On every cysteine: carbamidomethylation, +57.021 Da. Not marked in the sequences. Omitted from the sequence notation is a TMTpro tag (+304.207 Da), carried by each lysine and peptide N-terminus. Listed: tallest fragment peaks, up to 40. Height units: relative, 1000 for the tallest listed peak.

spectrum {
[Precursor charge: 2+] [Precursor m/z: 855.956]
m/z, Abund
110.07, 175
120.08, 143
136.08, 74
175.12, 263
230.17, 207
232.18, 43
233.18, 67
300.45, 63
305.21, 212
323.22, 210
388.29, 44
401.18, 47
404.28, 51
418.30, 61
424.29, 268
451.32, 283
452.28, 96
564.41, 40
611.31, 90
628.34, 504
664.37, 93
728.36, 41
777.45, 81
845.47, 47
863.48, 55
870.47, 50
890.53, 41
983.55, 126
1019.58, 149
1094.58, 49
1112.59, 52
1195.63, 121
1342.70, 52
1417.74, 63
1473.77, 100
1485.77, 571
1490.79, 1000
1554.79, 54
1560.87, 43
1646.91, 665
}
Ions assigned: 120.08 F immonium; 175.12 y1; 305.21 intact tag; 401.18 y3-NH3; 424.29 a1; 452.28 b1; 611.31 y5-NH3; 628.34 y5; 664.37 b3-CH4SO; 728.36 b3; 777.45 b4-CH4SO; 870.47 y7; 890.53 b5-CH4SO; 983.55 y8; 1019.58 b6-CH4SO; 1094.58 y9-H2O; 1112.59 y9; 1195.63 y10-CH4SO
Match: FM(ox)ELLEPLNER
Probability: 0.99
PTMs: oxidation on M2
Molecular formula: C70[13C]7H124N16[15N]2O23S
Explained intensity: 38%
Species: Homo sapiens
Neutral mass: 1709.897 Da
Residues whose order the peaks leave open: L5-E6, P7-E10

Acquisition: Origin (species): Homo sapiens. Protein cleavage by trypsin. Recorded on Q Exactive HF-X. Where isotope peaks gave a fragment's charge, it was converted to its singly charged m/z.